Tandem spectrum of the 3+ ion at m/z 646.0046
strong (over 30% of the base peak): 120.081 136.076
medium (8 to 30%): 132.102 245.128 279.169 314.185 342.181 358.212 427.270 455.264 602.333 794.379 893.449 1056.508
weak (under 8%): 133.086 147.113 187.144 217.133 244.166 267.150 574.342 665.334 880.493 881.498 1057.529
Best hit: AHQNTLEVYPPFLFFL
P(correct): 0.90
Lower-ranked matches: none found
Theoretical neutral mass: 1934.9931 Da | Share of listed intensity explained: 85% | Cleavages seen: 6 of 15 | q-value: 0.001 | Protein match: Glutathione S-transferase 3, mitochondrial (Mgst3, Q9CPU4) | Precursor neutral mass: 1934.992 Da
Ions assigned: 120.081 immonium F, 132.102 y1, 136.076 immonium Y, 217.133 int(PF-CO), 245.128 int(PF), 279.169 y2, 342.181 int(PPF), 358.212 int(PFL), 455.264 int(PPFL), 602.333 int(PPFLF), 665.334 b6, 794.379 b7, 880.493 y7, 881.498 y7 isotope, 893.449 b8, 1056.508 b9

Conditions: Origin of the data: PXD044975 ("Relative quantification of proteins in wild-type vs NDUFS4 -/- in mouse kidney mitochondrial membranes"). The sample analysed here came from Mus musculus. Conditions of this sample: material: kidney mitochondrial membranes; genotype: wild type; health: healthy; time: age 4-5 weeks. enzyme=trypsin. MS/MS on Q Exactive HF, fragmentation by HCD.